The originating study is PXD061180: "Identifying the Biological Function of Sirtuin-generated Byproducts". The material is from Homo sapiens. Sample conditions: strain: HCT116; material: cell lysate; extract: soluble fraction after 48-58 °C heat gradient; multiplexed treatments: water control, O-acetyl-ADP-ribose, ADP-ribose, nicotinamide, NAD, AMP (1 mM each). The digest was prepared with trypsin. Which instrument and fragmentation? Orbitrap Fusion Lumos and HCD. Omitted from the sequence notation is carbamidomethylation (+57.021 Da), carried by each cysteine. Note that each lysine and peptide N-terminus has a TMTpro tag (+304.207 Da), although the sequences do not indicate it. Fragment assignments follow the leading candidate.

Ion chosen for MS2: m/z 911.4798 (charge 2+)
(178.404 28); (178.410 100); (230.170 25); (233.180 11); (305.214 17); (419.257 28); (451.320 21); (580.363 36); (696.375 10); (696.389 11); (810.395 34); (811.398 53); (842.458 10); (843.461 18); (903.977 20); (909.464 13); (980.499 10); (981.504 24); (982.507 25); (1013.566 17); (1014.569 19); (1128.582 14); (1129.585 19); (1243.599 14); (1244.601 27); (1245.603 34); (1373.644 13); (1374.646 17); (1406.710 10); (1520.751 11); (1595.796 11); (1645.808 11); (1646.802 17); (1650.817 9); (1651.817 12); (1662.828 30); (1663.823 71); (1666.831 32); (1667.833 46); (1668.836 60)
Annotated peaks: 451.320 y_1+ +K, 580.363 y_2+ +E, 842.458 y_4+ +FD, 419.257 b_1+ +N, 810.395 b_4+ +FED, 909.464 b_5+ +V, 980.499 b_6+ +A, 305.214 whole tag
Leading candidate: NFEDVAFDEK - confident, 99%
Mods: only the fixed ones | Chemical formula: C70[13C]14H126N14[15N]4O26 | Monoisotopic mass: 1820.9442 Da | Explained intensity: 17% | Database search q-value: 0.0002 | Species: Homo sapiens | Measured neutral mass: 1820.945 Da | Residues the ladder does not order: F2-D4, F7-D8